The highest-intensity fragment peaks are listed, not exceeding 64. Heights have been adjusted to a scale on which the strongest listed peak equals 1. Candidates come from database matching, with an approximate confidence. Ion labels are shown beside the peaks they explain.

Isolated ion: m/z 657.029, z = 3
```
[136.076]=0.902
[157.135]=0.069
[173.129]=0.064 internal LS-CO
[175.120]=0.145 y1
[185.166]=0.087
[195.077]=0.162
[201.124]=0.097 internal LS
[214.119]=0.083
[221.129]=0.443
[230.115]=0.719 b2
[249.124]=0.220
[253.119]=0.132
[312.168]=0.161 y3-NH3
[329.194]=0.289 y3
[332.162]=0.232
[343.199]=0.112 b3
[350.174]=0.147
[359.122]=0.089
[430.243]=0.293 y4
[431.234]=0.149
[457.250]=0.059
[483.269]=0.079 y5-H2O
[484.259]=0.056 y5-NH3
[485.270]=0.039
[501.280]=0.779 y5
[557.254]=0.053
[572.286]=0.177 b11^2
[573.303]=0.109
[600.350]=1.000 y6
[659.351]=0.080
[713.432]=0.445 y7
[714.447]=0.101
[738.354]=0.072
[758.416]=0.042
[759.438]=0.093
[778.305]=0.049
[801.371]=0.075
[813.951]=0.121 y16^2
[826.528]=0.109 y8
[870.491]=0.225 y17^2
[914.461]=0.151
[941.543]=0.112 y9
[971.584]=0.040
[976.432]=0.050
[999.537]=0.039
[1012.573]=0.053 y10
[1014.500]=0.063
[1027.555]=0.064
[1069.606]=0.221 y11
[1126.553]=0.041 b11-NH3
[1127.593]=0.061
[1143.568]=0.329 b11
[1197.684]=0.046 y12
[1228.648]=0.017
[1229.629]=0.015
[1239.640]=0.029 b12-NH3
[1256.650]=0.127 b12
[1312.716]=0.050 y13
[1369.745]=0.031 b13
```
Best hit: TQLSNLDKGADIIVATPGR
Match confidence: 99%
Other possibilities: none
Molecular formula: C84H145N25O29; Calculated mass: 1968.0640 Da; Bonds covered: 14 of 18; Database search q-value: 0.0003; Protein match: RNA helicase (PF3D7_0810600, Q8IAU1); Species: Plasmodium falciparum

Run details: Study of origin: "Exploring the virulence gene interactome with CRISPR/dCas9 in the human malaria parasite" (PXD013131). The sample was taken from Plasmodium falciparum 3D7. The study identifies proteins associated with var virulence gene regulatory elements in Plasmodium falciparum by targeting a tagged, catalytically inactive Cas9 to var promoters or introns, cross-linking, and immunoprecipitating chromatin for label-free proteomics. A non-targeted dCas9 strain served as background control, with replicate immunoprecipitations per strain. The sample: strain: 3D7. Proteolysis was carried out with trypsin. Note that the data were acquired on Q Exactive HF-X with HCD fragmentation.